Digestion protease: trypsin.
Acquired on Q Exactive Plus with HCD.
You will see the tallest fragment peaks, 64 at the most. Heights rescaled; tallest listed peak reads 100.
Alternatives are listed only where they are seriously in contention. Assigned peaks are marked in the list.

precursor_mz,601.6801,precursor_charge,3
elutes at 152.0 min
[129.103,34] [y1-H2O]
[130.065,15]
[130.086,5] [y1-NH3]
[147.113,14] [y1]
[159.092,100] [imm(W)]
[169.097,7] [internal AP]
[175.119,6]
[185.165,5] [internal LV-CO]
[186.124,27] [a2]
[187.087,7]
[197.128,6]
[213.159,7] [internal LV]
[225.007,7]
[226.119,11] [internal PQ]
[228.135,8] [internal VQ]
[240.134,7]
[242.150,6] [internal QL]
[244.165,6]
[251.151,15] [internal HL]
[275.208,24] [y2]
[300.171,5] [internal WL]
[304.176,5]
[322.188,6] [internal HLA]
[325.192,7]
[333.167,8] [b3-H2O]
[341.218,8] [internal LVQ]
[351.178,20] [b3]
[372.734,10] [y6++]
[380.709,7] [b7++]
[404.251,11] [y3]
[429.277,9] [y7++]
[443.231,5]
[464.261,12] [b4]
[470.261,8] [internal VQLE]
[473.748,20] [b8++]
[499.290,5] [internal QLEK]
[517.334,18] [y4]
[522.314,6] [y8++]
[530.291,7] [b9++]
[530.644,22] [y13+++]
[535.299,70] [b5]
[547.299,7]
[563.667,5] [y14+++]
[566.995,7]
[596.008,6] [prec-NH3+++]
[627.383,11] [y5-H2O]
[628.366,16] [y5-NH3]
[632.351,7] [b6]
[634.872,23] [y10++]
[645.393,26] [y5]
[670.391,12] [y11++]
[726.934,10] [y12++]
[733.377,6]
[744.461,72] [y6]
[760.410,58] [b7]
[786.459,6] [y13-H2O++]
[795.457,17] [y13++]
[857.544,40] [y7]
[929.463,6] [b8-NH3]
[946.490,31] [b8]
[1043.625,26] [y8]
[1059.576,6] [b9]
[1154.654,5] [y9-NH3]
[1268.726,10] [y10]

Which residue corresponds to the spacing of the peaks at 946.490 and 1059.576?
The gap comes to 113.086. The residue that fits is leucine or isoleucine (L/I), residue mass 113.084.

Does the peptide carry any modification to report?
No.

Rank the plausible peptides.
* NVHLAPQWLVQLEKK (99%)